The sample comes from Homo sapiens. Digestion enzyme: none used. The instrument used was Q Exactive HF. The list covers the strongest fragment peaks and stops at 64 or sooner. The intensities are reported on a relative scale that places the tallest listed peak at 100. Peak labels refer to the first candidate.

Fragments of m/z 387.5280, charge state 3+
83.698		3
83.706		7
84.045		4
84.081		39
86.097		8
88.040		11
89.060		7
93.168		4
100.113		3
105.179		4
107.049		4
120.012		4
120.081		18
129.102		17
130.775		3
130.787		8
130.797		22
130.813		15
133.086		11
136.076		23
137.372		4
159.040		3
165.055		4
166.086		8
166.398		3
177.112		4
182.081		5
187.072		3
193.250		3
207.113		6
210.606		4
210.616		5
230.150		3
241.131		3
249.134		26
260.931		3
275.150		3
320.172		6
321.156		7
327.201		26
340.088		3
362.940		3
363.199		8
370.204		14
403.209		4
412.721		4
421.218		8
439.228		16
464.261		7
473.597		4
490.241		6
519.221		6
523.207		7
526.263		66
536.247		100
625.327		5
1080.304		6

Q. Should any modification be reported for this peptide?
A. No, nothing to report.

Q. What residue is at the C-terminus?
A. Y (tyrosine).

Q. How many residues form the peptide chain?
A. 9 residues long.

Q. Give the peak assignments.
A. 182.081 -> y1+; 439.228 -> y3+; 526.263 -> y4+; 625.327 -> y5+; 320.172 -> b2+; 421.218 -> b3+; 536.247 -> b4+; 321.156 -> y2-NH3+; 403.209 -> b3-H2O+; 519.221 -> b4-NH3+; 88.040 -> imm D; 136.076 -> imm Y

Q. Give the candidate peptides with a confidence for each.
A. RYTDVSTRY
ID confidence: secure

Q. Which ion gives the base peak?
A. The signal at m/z 536.247 is annotated b4+: the first 4 residues (RYTD), charge 1+.